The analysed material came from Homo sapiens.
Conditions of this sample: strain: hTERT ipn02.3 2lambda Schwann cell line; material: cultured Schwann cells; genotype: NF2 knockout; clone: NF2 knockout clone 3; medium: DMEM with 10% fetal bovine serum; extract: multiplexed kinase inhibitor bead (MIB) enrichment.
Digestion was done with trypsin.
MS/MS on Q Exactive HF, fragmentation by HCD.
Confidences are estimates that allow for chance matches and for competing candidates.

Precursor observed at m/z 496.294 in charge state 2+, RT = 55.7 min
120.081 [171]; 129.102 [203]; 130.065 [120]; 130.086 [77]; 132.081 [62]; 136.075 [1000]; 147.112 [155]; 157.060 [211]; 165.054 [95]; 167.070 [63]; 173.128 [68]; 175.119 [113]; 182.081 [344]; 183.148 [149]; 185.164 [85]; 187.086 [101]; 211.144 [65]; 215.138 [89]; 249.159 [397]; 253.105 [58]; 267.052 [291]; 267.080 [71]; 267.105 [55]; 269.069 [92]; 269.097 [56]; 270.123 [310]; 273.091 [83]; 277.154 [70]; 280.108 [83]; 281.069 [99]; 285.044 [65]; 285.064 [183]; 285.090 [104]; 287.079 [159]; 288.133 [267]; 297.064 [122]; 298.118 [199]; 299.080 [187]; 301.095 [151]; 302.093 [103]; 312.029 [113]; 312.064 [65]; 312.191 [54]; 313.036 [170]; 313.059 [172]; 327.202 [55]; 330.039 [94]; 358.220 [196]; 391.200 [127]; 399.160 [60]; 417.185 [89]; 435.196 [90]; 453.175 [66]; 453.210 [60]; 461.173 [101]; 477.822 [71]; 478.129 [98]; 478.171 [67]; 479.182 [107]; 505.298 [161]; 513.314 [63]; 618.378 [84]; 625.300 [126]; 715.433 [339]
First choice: IYPLTVASK
Confidence: near certain
Modifications: none
Molecular formula: C47H78N10O13
Calculated mass: 990.5750 Da
Matched intensity: 30%
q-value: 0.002
Species: Homo sapiens
Precursor neutral mass: 990.573 Da
Residues whose order the peaks leave open: I1-Y2, T5-S8
Annotated peaks: {"y1-H2O": 129.102, "y1-NH3": 130.086, "imm Y": 136.075, "y1": 147.112, "a2": 249.159, "b2": 277.154, "int(PLT)": 312.191, "y7²⁺": 358.220, "y5": 505.298, "y6": 618.378, "y7": 715.433}